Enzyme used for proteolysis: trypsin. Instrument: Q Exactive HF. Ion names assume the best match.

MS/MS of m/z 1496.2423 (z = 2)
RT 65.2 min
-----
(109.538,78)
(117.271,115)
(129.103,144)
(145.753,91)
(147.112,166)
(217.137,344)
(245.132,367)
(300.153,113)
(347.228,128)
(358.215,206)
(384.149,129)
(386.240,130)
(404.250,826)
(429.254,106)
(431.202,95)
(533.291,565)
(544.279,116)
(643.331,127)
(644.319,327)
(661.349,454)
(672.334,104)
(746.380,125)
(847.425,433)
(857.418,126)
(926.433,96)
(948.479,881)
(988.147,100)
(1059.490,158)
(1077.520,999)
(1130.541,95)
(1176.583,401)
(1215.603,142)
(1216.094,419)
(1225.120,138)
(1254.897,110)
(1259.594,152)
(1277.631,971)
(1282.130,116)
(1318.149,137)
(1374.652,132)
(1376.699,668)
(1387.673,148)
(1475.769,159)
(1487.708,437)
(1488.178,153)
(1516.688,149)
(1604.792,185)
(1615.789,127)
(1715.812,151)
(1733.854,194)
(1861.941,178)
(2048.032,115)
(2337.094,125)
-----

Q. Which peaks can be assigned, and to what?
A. y_1 +K at 147.112, y_3 +SL at 347.228, y_4 +G at 404.250, y_5 +E at 533.291, y_6 +Q at 661.349, y_7 +W at 847.425, y_8 +T at 948.479, y_9 +E at 1077.520, y_10 +V at 1176.583, y_11 +T at 1277.631, y_12 +V at 1376.699, y_13 +V at 1475.769, y_14 +E at 1604.792, y_15 +E at 1733.854, y_16 +K at 1861.941, y_17 +W at 2048.032, y_22^2+ at 1282.130, b_2 +ML at 245.132, b_3 +L at 358.215, b_4 +A at 429.254, b_5 +D at 544.279, b_6 +Q at 672.334, b_8 +GQ at 857.418, b_10 +SW at 1130.541, b_12 +KE at 1387.673, b_13 +E at 1516.688, b_14 +V at 1615.789, y_1-18 at 129.103, y_4-18 at 386.240, y_6-18 at 643.331, y_6-17 at 644.319, y_9-18 at 1059.490, y_21-18^2+ at 1215.603, y_21-17^2+ at 1216.094, b_9-18 at 926.433, a_2 at 217.137, p-17^2+ at 1487.708, internal-LAD at 300.153

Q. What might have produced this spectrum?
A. MLLADQGQSWKEEVVTVETWQEGSLK (very strong)

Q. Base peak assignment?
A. m/z 1077.520 is y_9: the last 9 residues (ETWQEGSLK), charge 1+.

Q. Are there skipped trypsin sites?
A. missed=1; after K11.

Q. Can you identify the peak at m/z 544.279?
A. At m/z 544.279 the ion is b_5, which denotes the first 5 residues (MLLAD), charge 1+.